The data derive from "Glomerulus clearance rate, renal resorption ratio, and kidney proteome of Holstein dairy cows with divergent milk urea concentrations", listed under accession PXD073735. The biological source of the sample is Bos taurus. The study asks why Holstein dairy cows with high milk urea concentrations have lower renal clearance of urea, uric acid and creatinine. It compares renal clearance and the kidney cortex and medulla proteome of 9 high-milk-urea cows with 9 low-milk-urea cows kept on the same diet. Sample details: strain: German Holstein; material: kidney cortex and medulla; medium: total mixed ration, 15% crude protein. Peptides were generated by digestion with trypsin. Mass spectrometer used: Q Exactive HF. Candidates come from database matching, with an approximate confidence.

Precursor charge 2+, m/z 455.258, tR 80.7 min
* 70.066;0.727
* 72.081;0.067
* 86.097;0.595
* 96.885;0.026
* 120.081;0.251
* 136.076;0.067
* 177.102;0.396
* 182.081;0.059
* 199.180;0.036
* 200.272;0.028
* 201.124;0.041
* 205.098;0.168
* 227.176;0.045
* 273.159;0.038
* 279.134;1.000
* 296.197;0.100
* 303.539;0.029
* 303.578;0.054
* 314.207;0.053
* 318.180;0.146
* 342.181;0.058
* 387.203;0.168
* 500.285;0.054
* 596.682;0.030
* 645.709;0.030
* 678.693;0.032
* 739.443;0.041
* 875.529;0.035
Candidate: GFLISIPY [high]
PTMs: none
Molecular formula: C46H68N8O11
Calculated mass: 908.5008 Da
Backbone bonds with an ion: 4 of 7
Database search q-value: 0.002
Protein match: Solute carrier family 13 (Sodium-dependent dicarboxylate transporter), member 3 (SLC13A3, A1A4I3)
Position in protein: 233-240
Species: Bos taurus
Specificity: one end was not made by the enzyme
Stretches of unproven order: G1-F2, I4-I6
Annotated peaks: 182.081 [y1 +Y]; 279.134 [y2 +P]; 205.098 [b2 +GF]; 318.180 [b3 +L]; 500.285 [b5-H2O]; 177.102 [a2]; 199.180 [int(LI-CO)]; 201.124 [int(IS)]; 227.176 [int(LI)]; 296.197 [int(LIS-H2O)]; 314.207 [int(LIS)]; 70.066 [immonium P]; 86.097 [immonium L/I]; 120.081 [immonium F]; 136.076 [immonium Y]